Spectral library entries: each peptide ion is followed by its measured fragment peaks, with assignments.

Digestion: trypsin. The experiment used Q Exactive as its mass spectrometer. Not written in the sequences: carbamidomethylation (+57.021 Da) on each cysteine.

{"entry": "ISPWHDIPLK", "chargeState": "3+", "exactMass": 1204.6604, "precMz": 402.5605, "mz_array": [84.082,86.097,87.056,110.072,120.081,125.071,129.102,130.087,136.076,143.118,147.113,157.097,159.092,170.075,173.129,175.119,183.113,183.149,195.088,201.123,204.832,211.144,228.134,233.165,234.023,251.150,253.093,256.144,260.197,324.146,341.218,357.250,366.177,399.178,536.226,577.291,585.360,649.310,691.334,722.419], "intensity_array": [126,999,33,205,218,54,135,127,49,37,145,49,94,84,150,45,32,38,35,68,91,28,29,30,294,27,41,49,26,27,26,112,47,46,43,55,28,28,32,42], "label": ["imm. K-NH3","imm. L/I","","imm. H","","","y1-H2O","y1-NH3","","","y1","","imm. W","","a2","","b2-H2O","int IP-CO","","b2","","int IP","","","","","int HD","","y2","int WH","","y3","int HDI","","int PWHD","","y5","int PWHDI","","y6"]}
Certainty: 99%

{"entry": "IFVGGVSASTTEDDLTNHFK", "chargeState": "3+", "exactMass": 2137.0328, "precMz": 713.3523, "mz_array": [147.113,157.097,159.076,193.097,199.071,214.119,219.149,233.165,247.144,255.108,261.160,272.171,283.140,285.192,290.080,290.114,294.181,301.150,309.155,313.187,354.177,372.188,381.122,431.240,483.292,545.282,646.330,706.389,759.414,874.443,916.525,952.520,989.470,1045.569,1118.512,1219.559,1320.606,1407.639,1565.714,1566.712], "intensity_array": [48,51,68,116,53,200,118,999,57,80,563,95,57,163,97,58,63,71,55,68,87,68,71,83,46,50,69,79,66,93,339,67,99,66,87,131,106,173,52,56], "label": ["y1","int VG","int SA","","","int VGG","int FV-CO","a2","int FV","","b2","","","","","","y2","int GGVS","","int VGGV","","","","y3","","y4","y5","","y6","y7","","","y8","","y9","y10","y11","y12","y14","y14 M+1"]}
Certainty: 99%

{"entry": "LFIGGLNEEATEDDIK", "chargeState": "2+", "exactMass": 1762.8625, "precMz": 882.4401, "mz_array": [129.102,130.086,147.113,171.113,187.144,215.139,216.098,217.097,228.135,233.165,260.197,261.160,262.119,304.329,313.223,341.218,345.156,363.166,375.203,375.224,460.293,488.286,489.267,490.251,619.293,661.314,720.340,775.358,791.380,888.443,920.422,1001.530,1049.465,1163.506,1187.591,1288.639,1333.611,1390.634,1401.720,1503.713], "intensity_array": [109,86,173,61,72,89,68,54,208,999,154,825,287,51,82,105,199,168,73,75,56,83,56,54,52,77,131,148,160,111,180,75,127,251,143,197,100,390,55,108], "label": ["y1-H2O","y1-NH3","y1","int IG","","","","","int LN","a2","y2","b2","","","","int IGGL","","","int FIGG","y3","a5","b5","","y4","y5","","y6","","y7","","y8","","y9","y10","","","y12","y13","","y14"]}
Certainty: 99%

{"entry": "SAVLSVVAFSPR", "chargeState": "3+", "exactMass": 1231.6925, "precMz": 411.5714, "mz_array": [86.097,89.871,100.756,113.743,120.081,129.103,129.416,130.065,131.082,143.118,147.113,159.077,159.092,171.113,173.129,175.119,191.118,204.784,204.790,213.124,255.145,258.145,272.172,282.181,288.204,309.156,327.078,327.167,359.204,369.125,371.230,422.240,426.235,440.251,504.277,506.273,577.310,613.016,676.378,862.476], "intensity_array": [701,61,82,71,999,95,72,102,399,201,63,350,379,57,82,483,278,156,568,95,334,446,320,185,76,64,420,423,382,289,60,68,310,107,70,735,867,59,109,73], "label": ["imm. L/I","","","","imm. F","","","","a2","int AV-CO","","b2","","int AV","","y1","","","","","y2-NH3","b3","y2","","","","","","y3","","b4","","","b5-H2O","","y4","y5","","y6","y8"]}
Certainty: 99%

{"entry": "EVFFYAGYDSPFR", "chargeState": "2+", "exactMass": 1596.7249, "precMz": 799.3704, "mz_array": [120.081,129.102,136.076,147.113,156.102,157.134,159.092,175.119,183.113,185.129,201.123,211.108,229.118,232.140,251.103,267.149,283.144,293.114,295.145,358.176,376.187,402.215,416.261,419.241,458.207,487.299,505.245,506.272,601.342,621.299,700.409,771.447,772.449,841.384,900.489,912.422,1075.484,1222.554,1369.622,1370.622], "intensity_array": [999,83,353,28,34,100,55,148,129,35,481,59,344,78,26,188,84,29,112,139,149,52,58,28,33,32,31,420,115,56,85,60,64,331,28,379,360,193,99,113], "label": ["imm. F","","imm. Y","","","","","y1","","","a2","b2-H2O","b2","","","int FF-CO","","","int FF","b3-H2O","b3","y3-NH3","","y3","int FFY","","b4-H2O","y4","","y5","","","","y7","","y8","y9","y10","y11","y11 M+1"]}
Certainty: 99%